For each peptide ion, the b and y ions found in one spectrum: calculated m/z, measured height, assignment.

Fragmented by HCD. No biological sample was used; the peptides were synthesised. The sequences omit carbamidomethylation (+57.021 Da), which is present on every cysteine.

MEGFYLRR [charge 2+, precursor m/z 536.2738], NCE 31
175.12 34 y1+
261.09 25 b2+
304.19 2 y4++
318.11 13 b3+
331.22 3 y2+
377.72 4 y5++
406.23 100 y6++
444.30 4 y3+
465.18 3 b4+
470.75 16 y7++
607.37 6 y4+
628.24 1 b5+
741.33 1 b6+
754.44 2 y5+
811.46 12 y6+
897.43 15 b7+
940.50 4 y7+

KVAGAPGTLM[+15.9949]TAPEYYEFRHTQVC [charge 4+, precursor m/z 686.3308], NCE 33
179.05 100 y1+
228.17 6 b2+
278.12 20 y2+
291.17 2 b7++
299.21 4 b3+
341.70 4 b8++
356.23 1 b4+
398.24 3 b9++
406.18 4 y3+
427.27 33 b5+
471.76 2 b10++
507.22 3 y4+
543.58 3 y12+++
620.28 3 y9++
644.28 6 y5+
682.39 30 b8+
701.81 7 y10++
766.34 3 y11++
795.47 19 b9+
800.38 6 y6+
814.86 61 y12++
815.37 47 y21+++
850.38 11 y13++
898.43 2 b17++
900.90 6 y14++
947.45 7 y7+
974.42 5 y15++
1076.49 7 y8+
1239.56 5 y9+
1402.62 4 y10+

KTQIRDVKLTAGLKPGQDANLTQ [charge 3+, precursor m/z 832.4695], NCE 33
147.08 100 y1+
230.15 4 b2+
248.12 73 y2+
358.21 1 b3+
361.21 2 y3+
371.71 4 b6++
421.25 2 b7++
471.29 5 b4+
485.30 14 b8++
541.84 14 b9++
592.36 7 b10++
627.39 8 b5+
627.88 6 b11++
656.39 9 b12++
712.93 13 b13++
742.42 26 b6+
776.98 8 b14++
825.51 4 b15++
841.49 20 b7+

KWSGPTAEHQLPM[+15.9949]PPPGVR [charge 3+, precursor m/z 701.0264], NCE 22
315.18 6 b2+
433.73 96 y8++
490.27 10 y9++
497.74 3 b9++
561.77 42 b10++
618.31 100 b11++
622.37 33 y6+
622.83 5 y11++
666.84 4 b12++
722.87 4 y13++
740.36 22 b13++
769.40 4 y7+
821.92 9 y15++
850.43 12 y16++
857.42 4 b8+
866.46 63 y8+
893.95 42 y17++
979.54 11 y9+
986.99 46 y18++
994.47 9 b9+
1122.53 5 b10+
1235.62 38 b11+

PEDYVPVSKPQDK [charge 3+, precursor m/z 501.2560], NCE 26
147.11 11 y1+
227.10 25 b2+
244.13 2 y4++
262.14 4 y2+
308.18 2 y5++
342.13 20 b3+
351.69 5 y6++
401.23 1 y7++
449.75 100 y8++
487.25 46 y4+
499.29 9 y9++
505.19 40 b4+
580.82 5 y10++
604.26 63 b5+
615.35 6 y5+
620.81 1 b11++
638.33 41 y11++
678.33 6 b12++
701.31 6 b6+
702.38 44 y6+
702.85 26 y12++
800.38 4 b7+
801.45 8 y7+
887.41 2 b8+
898.50 37 y8+

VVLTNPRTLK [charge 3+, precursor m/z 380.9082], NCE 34
147.11 17 y1+
199.14 19 b2+
260.20 2 y2+
307.70 10 y5++
361.24 4 y3+
364.72 14 y6++
415.25 22 y7++
441.26 1 b8++
471.79 19 y8++
517.35 4 y4+
521.32 2 y9++
527.32 1 b5+
614.40 100 y5+
728.44 68 y6+
829.49 89 y7+
942.57 9 y8+

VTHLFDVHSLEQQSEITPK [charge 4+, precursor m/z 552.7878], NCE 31
147.11 16 y1+
201.12 17 b2+
229.65 3 y4++
244.17 100 y2+
337.69 3 y6++
338.18 31 b3+
345.21 41 y3+
426.89 3 b11+++
451.27 18 b4+
458.30 36 y4+
466.24 6 y12+++
469.57 3 b12+++
475.25 15 b8++
512.26 2 b13+++
518.76 37 b9++
530.27 3 y9++
541.27 4 b14+++
575.31 21 b10++
587.34 45 y5+
598.33 4 b5+
639.83 91 b11++
674.37 88 y6+
703.86 40 b12++
713.36 38 b6+
748.39 1 y13++
767.89 8 b13++
802.43 13 y7+
811.40 2 b14++
812.43 14 b7+
949.49 7 b8+
1036.52 3 b9+
1149.61 2 b10+
1278.65 5 b11+

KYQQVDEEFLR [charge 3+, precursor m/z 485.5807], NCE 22
175.12 25 y1+
218.14 9 y3++
274.64 16 b4++
282.66 2 y4++
288.20 34 y2+
292.17 8 b2+
324.18 12 b5++
347.18 5 y5++
381.69 13 b6++
404.70 12 y6++
420.22 25 b3+
435.27 97 y3+
446.21 5 b7++
454.23 5 y7++
510.74 3 b8++
518.26 5 y8++
548.28 93 b4+
564.31 71 y4+
647.35 34 b5+
693.36 71 y5+
762.38 37 b6+
808.38 100 y6+
891.42 20 b7+
907.45 6 y7+
1020.46 11 b8+

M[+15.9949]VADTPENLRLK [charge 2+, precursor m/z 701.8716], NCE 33
147.11 3 y1+
247.11 42 b2+
260.20 2 y2+
318.15 27 b3+
416.30 5 y3+
433.18 14 b4+
435.26 11 y7++
485.79 6 y8++
529.38 5 y4+
534.22 5 b5+
543.30 2 y9++
578.82 8 y10++
628.35 2 y11++
643.42 11 y5+
772.47 6 y6+
869.52 100 y7+
970.57 58 y8+
1085.59 46 y9+
1143.55 2 b10+
1156.63 79 y10+
1255.70 6 y11+

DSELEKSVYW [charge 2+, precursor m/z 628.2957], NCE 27
203.07 14 b2+
205.10 100 y1+
332.11 31 b3+
368.16 78 y2+
445.19 13 b4+
526.25 1 b9++
554.26 1 y4+
574.24 17 b5+
682.36 24 y5+
702.33 5 b6+
789.36 13 b7+
811.40 42 y6+
888.43 47 b8+
924.48 34 y7+
1051.49 52 b9+
1053.53 12 y8+

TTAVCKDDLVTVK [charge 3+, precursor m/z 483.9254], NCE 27
147.11 8 y1+
203.10 19 b2+
223.65 1 y4++
246.18 4 y2+
274.14 1 b3+
347.23 9 y3+
373.21 1 b4+
388.68 1 b7++
446.20 1 b8++
446.30 5 y4+
459.27 1 y8++
539.28 34 y9++
559.38 4 y5+
588.82 25 y10++
624.34 100 y11++
661.33 1 b6+
674.41 4 y6+
674.86 26 y12++
789.44 8 y7+
891.39 1 b8+
917.53 7 y8+
1004.47 1 b9+
1077.56 7 y9+
1103.54 1 b10+